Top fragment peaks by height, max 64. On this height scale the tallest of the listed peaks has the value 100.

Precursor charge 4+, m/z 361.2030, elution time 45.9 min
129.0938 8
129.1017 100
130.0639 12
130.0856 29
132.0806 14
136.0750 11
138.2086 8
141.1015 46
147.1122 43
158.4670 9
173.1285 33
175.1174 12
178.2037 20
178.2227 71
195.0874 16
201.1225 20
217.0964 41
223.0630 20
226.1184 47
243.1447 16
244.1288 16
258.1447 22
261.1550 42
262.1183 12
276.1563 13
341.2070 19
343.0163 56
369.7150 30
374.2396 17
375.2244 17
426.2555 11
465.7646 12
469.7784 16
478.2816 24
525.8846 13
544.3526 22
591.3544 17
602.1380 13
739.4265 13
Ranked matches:
1. FNK(gg)SLGHGLINK [very strong]
Modified residues: a diglycine remnant of ubiquitin on K3
Formula: C64H104N20O18
Calculated monoisotopic mass: 1440.7837 Da
Precursor mass error: -0.6 ppm
Matched intensity: 41%
Neutral mass: 1440.783 Da
Peak identities: y1-H2O (129.1017); y1-NH3 (130.0856); y1 (147.1122); y2-H2O (243.1447); y2-NH3 (244.1288); internal SLG (258.1447); y2 (261.1550); b2 (262.1183); y6++ (341.2070); y7++ (369.7150); y3 (374.2396); y8++ (426.2555); y9++ (469.7784); y5 (544.3526)

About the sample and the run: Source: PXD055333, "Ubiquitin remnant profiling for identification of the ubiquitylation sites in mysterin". The sample was prepared from Homo sapiens. Sample conditions: strain: HEK293T; material: cells; genotype: mysterin RING finger mutant (H4014N) overexpression; extract: K-ε-GG ubiquitin remnant peptide enrichment. Enzymatic digestion was performed using trypsin. Fragmentation was carried out by HCD, with Orbitrap Fusion Lumos as the instrument.